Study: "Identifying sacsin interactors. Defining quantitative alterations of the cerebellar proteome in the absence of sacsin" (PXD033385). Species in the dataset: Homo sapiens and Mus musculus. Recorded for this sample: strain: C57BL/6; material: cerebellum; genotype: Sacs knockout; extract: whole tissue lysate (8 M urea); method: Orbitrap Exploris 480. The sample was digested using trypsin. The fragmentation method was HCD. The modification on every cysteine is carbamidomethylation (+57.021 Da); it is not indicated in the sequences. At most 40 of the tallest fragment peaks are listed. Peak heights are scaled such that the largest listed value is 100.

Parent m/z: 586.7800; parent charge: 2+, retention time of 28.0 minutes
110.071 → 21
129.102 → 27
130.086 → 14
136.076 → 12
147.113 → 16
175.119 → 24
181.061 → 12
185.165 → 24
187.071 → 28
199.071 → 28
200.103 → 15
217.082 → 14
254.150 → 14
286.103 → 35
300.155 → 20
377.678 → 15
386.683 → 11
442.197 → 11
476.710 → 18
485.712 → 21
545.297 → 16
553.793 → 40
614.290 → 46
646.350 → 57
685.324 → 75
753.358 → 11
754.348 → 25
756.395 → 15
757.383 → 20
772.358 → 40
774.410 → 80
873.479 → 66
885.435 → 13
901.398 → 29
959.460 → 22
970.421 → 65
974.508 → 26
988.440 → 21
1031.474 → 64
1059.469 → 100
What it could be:
1. VQDINDSEPR	very likely
Modifications: none | Monoisotopic mass: 1171.5469 Da | Precursor error: -1.3 ppm | Explained intensity: 16% | Bond coverage: 4 of 9 | Observed mass: 1171.545 Da | Order not shown by the fragments: V1-D6
Marked peaks: y(1)+ = 175.119, b(6)+ = 685.324, b(7)+ = 772.358, b(8)+ = 901.398, b(7)-H2O+ = 754.348